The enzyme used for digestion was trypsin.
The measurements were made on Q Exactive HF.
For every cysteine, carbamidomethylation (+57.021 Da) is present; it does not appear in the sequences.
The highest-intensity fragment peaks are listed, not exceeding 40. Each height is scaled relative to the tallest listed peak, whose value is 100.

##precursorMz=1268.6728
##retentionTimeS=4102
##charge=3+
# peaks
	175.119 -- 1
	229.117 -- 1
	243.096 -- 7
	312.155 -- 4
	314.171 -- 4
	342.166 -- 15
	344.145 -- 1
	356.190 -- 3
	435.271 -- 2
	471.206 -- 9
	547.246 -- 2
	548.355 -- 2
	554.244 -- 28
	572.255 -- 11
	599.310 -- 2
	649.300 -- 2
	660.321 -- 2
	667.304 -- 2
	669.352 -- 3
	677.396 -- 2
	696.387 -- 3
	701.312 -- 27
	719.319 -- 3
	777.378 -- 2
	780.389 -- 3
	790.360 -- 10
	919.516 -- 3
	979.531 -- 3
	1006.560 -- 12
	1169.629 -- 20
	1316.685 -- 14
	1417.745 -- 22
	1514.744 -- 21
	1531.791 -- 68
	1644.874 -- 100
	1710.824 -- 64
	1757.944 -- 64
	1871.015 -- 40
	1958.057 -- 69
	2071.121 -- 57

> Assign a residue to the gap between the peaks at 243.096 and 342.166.
A difference of 99.070 is observed; it matches valine (V), residue mass 99.068.

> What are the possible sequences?
[Acetyl]-AEVETFAFQAEINQLLSLIINTFYSNKEIFLR (confidence 99%)

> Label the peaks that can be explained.
  175.12 y(1)
  229.12 internal EV
  243.10 b(2)
  314.17 a(3)
  342.17 b(3)
  356.19 internal INQ
  435.27 y(3)
  471.21 b(4)
  548.36 y(4)
  554.24 b(5)-H2O
  572.26 b(5)
  677.40 y(5)
  701.31 b(6)-H2O
  719.32 b(6)
  790.36 b(7)
  979.53 y(16)++
  1006.56 y(8)
  1169.63 y(9)
  1316.69 y(10)
  1417.75 y(11)
  1514.74 y(12)-NH3
  1531.79 y(12)
  1644.87 y(13)
  1757.94 y(14)
  1871.02 y(15)
  1958.06 y(16)
  2071.12 y(17)